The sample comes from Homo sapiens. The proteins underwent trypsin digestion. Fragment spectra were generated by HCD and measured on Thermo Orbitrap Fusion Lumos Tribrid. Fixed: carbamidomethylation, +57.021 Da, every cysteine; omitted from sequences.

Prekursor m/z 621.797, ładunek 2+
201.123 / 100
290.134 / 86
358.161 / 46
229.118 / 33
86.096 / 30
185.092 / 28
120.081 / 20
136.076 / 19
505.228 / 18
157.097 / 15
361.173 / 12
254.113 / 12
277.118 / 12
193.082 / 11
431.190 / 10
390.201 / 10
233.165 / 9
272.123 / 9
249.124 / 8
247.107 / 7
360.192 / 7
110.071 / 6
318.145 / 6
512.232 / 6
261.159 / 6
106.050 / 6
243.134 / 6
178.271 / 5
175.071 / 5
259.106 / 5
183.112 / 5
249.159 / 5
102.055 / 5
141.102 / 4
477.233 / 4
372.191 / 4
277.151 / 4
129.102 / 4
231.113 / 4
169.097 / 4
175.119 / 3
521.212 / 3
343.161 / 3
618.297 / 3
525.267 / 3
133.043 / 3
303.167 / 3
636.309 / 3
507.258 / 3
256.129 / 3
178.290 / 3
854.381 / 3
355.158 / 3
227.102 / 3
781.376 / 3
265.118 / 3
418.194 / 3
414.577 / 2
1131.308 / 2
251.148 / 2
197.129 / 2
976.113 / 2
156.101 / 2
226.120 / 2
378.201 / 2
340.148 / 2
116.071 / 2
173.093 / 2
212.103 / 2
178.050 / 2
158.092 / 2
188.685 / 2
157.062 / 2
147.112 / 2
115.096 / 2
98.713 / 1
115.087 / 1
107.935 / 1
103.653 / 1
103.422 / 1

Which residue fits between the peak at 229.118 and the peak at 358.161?
The step is 129.043; glutamate (E) has residue mass 129.043 and matches it.

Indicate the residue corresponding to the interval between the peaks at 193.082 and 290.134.
The observed gap, 97.052, agrees with the residue mass of proline (P), 97.053.

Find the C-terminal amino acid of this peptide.
S, serine.

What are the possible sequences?
#1 DIEFIYTAPSS (prob. 99%)

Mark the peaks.
a_2 (201.123) | y_3 (290.134) | b_3 (358.161) | b_2 (229.118) | Imm-L/I (86.096) | int. PS (185.092) | Imm-F (120.081) | Imm-Y (136.076) | b_4 (505.228) | int. PS-CO (157.097) | y_4 (361.173) | int. EF (277.118) | y_2 (193.082) | int. IEF (390.201) | int. FI-CO (233.165) | y_3-H2O (272.123) | int. EF-CO (249.124) | int. YT-H2O (247.107) | int. IYT-H2O (360.192) | int. FI (261.159) | y_1 (106.050) | int. IE (243.134) | y_2-H2O (175.071) | int. EF-H2O (259.106) | Imm-E (102.055) | int. AP-CO (141.102) | a_4 (477.233) | int. IEF-H2O (372.191) | int. AP (169.097) | y_4-H2O (343.161) | int. FIYT (525.267) | int. APS (256.129) | b_6 (781.376) | int. YT (265.118) | int. IYT (378.201) | b_3-H2O (340.148) | int. TA (173.093)

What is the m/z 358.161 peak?
The ion at m/z 358.161 is b_3, corresponding to the first 3 residues (DIE), charge 1+.

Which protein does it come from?
Metalloproteinase inhibitor 2 (TIMP2, P16035), residues 85 to 95.

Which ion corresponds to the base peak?
That's a_2 at m/z 201.123, in other words the first 2 residues (DI), charge 1+, minus CO.